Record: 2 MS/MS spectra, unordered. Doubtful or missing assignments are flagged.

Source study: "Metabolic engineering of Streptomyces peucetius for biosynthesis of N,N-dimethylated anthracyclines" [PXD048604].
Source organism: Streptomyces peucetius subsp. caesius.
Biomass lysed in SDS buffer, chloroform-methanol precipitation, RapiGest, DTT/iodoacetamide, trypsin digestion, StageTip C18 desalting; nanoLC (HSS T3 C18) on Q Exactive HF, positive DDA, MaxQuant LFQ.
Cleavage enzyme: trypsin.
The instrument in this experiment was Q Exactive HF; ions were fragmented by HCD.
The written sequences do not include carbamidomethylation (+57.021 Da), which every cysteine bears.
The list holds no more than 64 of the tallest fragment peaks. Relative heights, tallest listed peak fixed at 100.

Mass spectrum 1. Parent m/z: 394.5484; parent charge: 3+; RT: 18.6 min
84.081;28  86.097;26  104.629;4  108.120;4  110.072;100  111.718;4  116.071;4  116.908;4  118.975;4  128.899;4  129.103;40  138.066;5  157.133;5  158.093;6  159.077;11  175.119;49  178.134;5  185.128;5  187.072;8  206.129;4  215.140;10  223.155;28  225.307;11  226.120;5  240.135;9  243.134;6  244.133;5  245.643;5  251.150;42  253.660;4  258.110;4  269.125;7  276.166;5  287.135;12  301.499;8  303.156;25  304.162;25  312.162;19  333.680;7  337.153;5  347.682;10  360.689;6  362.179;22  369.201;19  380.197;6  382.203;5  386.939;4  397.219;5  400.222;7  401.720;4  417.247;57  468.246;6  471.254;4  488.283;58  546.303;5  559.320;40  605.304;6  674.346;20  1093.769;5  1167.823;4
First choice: HLEKDAALER
Estimated confidence: 70%
Next best: HIEKDAALER - 25%
Mass alone cannot separate the I and L versions.
Measured neutral mass: 1180.623 Da
Marked peaks, assuming the first: Imm-K-NH3 at 84.08 | Imm-L/I at 86.10 | Imm-H at 110.07 | internal AL-CO at 157.13 | y1-NH3 at 158.09 | internal DA-CO at 159.08 | y1 at 175.12 | internal AL at 185.13 | internal DA at 187.07 | internal LE-CO at 215.14 | a2 at 223.16 | internal LE at 243.13 | b4-H2O++ at 245.64 | b2 at 251.15 | internal DAA at 258.11 | y2-NH3 at 287.14 | b5-H2O++ at 303.16 | y2 at 304.16 | b5++ at 312.16 | b6++ at 347.68 | b3-H2O at 362.18 | b3 at 380.20 | y3-NH3 at 400.22 | y7++ at 401.72 | y3 at 417.25 | y4-NH3 at 471.25 | y4 at 488.28 | y5 at 559.32 | b5-H2O at 605.30 | y6 at 674.35

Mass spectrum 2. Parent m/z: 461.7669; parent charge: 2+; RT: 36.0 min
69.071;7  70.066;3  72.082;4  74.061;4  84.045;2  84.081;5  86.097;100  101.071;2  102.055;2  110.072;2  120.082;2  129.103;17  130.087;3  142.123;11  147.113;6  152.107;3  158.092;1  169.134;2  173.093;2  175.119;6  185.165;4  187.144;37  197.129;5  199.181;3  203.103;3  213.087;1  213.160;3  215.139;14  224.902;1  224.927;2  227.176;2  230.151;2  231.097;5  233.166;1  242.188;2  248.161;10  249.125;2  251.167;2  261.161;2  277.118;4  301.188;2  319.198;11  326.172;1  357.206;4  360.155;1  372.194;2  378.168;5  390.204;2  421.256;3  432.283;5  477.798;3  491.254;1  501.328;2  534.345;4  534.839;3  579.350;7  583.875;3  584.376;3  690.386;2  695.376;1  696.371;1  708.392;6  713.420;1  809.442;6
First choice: ITEFLATK
Estimated confidence: 80%
Next best: ITEFIATK - 15%
Mass alone cannot separate the I and L versions.
Measured neutral mass: 921.519 Da
Marked peaks, assuming the first: Imm-T at 74.06 | Imm-E-H2O at 84.05 | Imm-K-NH3 at 84.08 | Imm-L/I at 86.10 | Imm-E at 102.06 | Imm-F at 120.08 | y1-H2O at 129.10 | y1-NH3 at 130.09 | y1 at 147.11 | internal AT at 173.09 | a2 at 187.14 | b2-H2O at 197.13 | internal TE-CO at 203.10 | internal TE-H2O at 213.09 | b2 at 215.14 | y2-H2O at 230.15 | internal TE at 231.10 | internal FL-CO at 233.17 | y2 at 248.16 | internal EF-CO at 249.13 | internal FL at 261.16 | internal EF at 277.12 | y3-H2O at 301.19 | y3 at 319.20 | b3-H2O at 326.17 | internal TEF-H2O at 360.16 | internal EFL-H2O at 372.19 | internal TEF at 378.17 | internal EFL at 390.20 | y4 at 432.28 | b4 at 491.25 | y5 at 579.35 | y6-H2O at 690.39 | y6 at 708.39 | y7 at 809.44